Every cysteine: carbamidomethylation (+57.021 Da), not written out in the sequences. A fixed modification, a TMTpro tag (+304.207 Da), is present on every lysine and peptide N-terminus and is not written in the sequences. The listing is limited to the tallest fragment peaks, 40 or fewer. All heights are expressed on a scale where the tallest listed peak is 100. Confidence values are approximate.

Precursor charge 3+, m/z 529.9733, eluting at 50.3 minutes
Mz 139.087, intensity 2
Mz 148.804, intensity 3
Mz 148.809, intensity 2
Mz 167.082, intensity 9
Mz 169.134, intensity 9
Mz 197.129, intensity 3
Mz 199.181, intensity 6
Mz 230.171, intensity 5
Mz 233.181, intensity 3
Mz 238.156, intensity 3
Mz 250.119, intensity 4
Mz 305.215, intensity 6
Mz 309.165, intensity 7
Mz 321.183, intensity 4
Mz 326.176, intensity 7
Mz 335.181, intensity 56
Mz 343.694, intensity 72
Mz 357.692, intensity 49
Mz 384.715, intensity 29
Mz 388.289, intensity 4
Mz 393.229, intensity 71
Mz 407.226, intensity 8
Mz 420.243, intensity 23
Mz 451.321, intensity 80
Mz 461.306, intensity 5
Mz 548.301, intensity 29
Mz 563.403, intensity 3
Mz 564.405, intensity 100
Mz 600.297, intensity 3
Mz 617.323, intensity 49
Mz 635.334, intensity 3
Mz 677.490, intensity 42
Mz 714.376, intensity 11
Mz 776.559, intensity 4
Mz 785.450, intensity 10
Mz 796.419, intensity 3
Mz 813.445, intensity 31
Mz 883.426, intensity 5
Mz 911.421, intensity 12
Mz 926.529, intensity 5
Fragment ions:
- y1 +K, 451.321
- y2 +L, 564.405
- y3 +I, 677.490
- y4 +V, 776.559
- b1 +D, 420.243
- b2 +Q, 548.301
- b5 +S[Phospho]PV, 911.421
- b3-H3PO4, 617.323
- b4-H3PO4, 714.376
- b5-H3PO4, 813.445
- b6-H3PO4, 926.529
- a5, 883.426
- int. PV-CO, 169.134
- int. PV, 197.129
- cleaved tag, 305.215
Suggested sequence: DQS[Phospho]PVILK
Assignment confidence: near certain, 99%
Modified residues: phosphorylation on S3
Calculated mass: 1586.8930 Da
Precursor mass error: +3.2 ppm
Bonds covered: 6 of 7
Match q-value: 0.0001
Protein's organism: Mus musculus
Neutral mass: 1586.898 Da

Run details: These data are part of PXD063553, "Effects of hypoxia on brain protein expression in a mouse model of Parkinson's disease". organism=Mus musculus. Sample conditions: strain: C57BL/6J; material: substantia nigra; extract: phosphopeptide enrichment (Fe-NTA); method: TMTpro multiplex, Orbitrap LC-MS/MS; mixed conditions: alpha-synuclein monomer or preformed fibril injection, normoxia (21% oxygen) or hypoxia (11% oxygen). The digesting enzyme was trypsin. The fragments were produced by HCD.